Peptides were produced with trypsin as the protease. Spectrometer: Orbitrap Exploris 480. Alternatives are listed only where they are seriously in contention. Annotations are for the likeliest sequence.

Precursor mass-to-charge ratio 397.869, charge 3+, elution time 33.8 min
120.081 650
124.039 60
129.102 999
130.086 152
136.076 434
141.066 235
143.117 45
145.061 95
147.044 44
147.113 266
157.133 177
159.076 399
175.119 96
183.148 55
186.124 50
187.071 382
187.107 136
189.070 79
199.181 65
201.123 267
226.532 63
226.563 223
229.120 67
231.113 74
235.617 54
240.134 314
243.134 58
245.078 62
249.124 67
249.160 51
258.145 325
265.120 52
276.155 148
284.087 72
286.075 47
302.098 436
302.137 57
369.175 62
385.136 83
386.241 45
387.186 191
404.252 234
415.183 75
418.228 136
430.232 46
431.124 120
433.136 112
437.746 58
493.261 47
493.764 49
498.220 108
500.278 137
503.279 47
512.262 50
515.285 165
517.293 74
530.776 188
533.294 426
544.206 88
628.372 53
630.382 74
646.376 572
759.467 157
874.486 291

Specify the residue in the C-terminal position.
That is lysine (K).

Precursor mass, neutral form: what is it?
With 1.00728 as the proton mass, (m/z − 1.00728) × 3 = 1190.585 Da.

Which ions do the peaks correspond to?
y(1) (147.113); y(2) (276.155); y(3) (404.252); y(4) (533.294); y(5) (646.376); y(6) (759.467); y(7) (874.486); y(7)++ (437.746); y(9)++ (530.776); b(2) (189.070); b(4) (433.136); y(1)-H2O (129.102); y(1)-NH3 (130.086); y(2)-H2O (258.145); y(3)-H2O (386.241); y(4)-H2O (515.285); y(5)-H2O (628.372); y(8)-H2O++ (493.261); y(8)-NH3++ (493.764); internal-GED-H2O (284.087); internal-GED (302.098); internal-EKE-H2O (369.175); internal-EKE (387.186); internal-GEDI (415.183)

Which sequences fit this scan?
MGEDILEKEK, probability 99%

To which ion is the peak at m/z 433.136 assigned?
m/z 433.136 is assigned as b(4), that is, the first 4 residues (MGED), charge 1+.

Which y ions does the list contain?
y1, y2, y3, y4, y5, y6, y7 and y9.